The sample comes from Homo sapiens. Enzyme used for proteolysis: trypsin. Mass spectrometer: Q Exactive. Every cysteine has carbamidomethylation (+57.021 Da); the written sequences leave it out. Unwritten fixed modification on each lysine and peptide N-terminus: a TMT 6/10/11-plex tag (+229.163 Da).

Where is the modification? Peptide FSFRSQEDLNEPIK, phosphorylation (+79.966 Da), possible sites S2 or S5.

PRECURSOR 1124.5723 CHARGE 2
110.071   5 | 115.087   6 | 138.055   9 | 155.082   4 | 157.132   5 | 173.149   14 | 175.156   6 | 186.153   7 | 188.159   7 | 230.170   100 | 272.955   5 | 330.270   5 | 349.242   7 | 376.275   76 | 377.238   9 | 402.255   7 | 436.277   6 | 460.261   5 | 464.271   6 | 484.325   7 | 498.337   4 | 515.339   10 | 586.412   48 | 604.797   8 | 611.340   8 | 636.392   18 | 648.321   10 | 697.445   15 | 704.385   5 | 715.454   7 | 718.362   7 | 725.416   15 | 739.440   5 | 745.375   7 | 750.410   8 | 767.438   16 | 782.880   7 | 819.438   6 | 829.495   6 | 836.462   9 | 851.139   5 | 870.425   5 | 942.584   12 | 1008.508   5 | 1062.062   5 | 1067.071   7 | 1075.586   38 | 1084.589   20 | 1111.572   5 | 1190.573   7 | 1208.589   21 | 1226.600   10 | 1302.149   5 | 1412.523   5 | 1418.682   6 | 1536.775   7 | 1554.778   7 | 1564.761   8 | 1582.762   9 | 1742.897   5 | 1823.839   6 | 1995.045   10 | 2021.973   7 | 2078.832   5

Result: site S5, FSFRS(ph)QEDLNEPIK. The assignment to S5 agrees with b2 at 464.271, b3 at 611.340 and b4 at 767.438, while the assignment to S2 does not.

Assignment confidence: 99%
Ions assigned:
230.170: intact tag
349.242: a1
376.275: y1
377.238: b1
436.277: a2
464.271: b2
586.412: y3
604.797: b8-H3PO4 2+
611.340: b3
697.445: y4-H2O
715.454: y4
718.362: b10-H3PO4 2+
739.440: a4
750.410: b4-NH3
767.438: b4
782.880: b11-H3PO4 2+
829.495: y5
836.462: b5-H3PO4
942.584: y6
1075.586: precursor-H3PO4 2+
1208.589: b8-H3PO4
1564.761: b11-H3PO4